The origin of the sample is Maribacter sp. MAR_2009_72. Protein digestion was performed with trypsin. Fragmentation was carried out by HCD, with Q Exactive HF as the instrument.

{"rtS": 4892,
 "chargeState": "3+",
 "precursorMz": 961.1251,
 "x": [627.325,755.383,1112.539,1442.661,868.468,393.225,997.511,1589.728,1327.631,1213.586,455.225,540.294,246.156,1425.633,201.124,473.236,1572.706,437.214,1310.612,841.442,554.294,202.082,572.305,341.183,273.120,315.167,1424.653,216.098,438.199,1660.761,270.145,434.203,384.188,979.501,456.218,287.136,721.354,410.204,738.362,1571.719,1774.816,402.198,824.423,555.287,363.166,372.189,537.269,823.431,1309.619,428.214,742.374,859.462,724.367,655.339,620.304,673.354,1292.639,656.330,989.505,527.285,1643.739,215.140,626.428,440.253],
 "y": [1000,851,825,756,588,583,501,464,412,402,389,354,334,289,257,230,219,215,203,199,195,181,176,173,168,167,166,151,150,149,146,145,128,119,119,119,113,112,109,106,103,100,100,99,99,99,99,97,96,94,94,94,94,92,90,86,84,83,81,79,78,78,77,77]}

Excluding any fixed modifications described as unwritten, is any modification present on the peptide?
None.

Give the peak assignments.
246.156 is y2 +AR, 393.225 is y3 +F, 540.294 is y4 +F, 627.325 is y5 +S, 755.383 is y6 +Q, 868.468 is y7 +L, 997.511 is y8 +E, 1112.539 is y9 +D, 1213.586 is y10 +T, 1327.631 is y11 +N, 1442.661 is y12 +D, 1589.728 is y13 +F, 1660.761 is y14 +A, 1774.816 is y15 +N, 201.124 is b2 +SL, 315.167 is b3 +N, 402.198 is b4 +S, 473.236 is b5 +A, 572.305 is b6 +V, 673.354 is b7 +T, 1292.639 is b13, 738.362 is y6-17, 979.501 is y8-18, 1309.619 is y11-18, 1310.612 is y11-17, 1424.653 is y12-18, 1425.633 is y12-17, 1571.719 is y13-18, 1572.706 is y13-17, 1643.739 is y14-17, 384.188 is b4-18, 455.225 is b5-18, 554.294 is b6-18, 655.339 is b7-18, 656.330 is b7-17, 742.374 is b8-18, 841.442 is b9-18, 202.082 is internal NS, 216.098 is internal TN, 273.120 is internal NSA, 287.136 is internal TNA, 363.166 is internal FTN, 372.189 is internal NSAV, 434.203 is internal FTNA

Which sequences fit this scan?
SLNSAVTSVFTNAFDNTDELQSFFAR
Estimated probability: 99%

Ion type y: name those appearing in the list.
y2, y3, y4, y5, y6, y7, y8, y9, y10, y11, y12, y13, y14 and y15.

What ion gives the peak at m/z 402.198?
m/z 402.198 is b4: the first 4 residues (SLNS), charge 1+.

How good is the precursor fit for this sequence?
The m/z should be 961.1261 in theory, so the error is -1.1 ppm.

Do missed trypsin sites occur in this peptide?
None.